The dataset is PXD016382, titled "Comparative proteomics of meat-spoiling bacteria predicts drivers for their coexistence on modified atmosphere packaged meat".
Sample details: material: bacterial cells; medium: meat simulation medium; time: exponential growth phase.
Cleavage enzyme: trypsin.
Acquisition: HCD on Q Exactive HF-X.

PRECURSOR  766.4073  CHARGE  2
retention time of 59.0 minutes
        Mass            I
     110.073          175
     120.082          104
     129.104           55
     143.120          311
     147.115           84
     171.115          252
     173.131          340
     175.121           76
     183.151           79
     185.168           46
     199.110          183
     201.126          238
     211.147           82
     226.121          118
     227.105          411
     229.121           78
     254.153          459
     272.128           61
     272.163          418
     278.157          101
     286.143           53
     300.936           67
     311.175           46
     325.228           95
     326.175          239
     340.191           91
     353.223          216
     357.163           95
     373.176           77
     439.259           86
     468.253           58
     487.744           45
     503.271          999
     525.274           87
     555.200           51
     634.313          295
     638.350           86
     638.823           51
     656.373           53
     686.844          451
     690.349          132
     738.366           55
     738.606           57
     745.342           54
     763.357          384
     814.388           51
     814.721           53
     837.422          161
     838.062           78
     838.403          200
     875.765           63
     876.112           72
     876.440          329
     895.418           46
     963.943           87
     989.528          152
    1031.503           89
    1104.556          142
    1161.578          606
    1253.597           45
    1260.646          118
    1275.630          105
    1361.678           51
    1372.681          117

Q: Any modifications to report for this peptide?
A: None.

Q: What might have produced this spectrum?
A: GITVGDLIEMPQMK - 0.99

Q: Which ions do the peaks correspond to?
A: 129.104 y1-H2O+, 143.120 a2+, 147.115 y1+, 171.115 b2+, 173.131 int. TV-CO, 201.126 int. TV, 226.121 int. PQ, 229.121 int. DL, 254.153 b3-H2O+, 272.128 int. VGD, 272.163 b3+, 278.157 y2+, 286.143 int. GDL, 353.223 b4-H2O+, 357.163 int. MPQ, 373.176 int. TVGD, 503.271 y4+, 525.274 b6-H2O+, 634.313 y5+, 656.373 b7+, 745.342 y6-H2O+, 763.357 y6+, 876.440 y7+, 989.528 y8+, 1104.556 y9+, 1161.578 y10+, 1260.646 y11+

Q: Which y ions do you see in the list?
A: y1, y2, y4, y5, y6, y7, y8, y9, y10 and y11.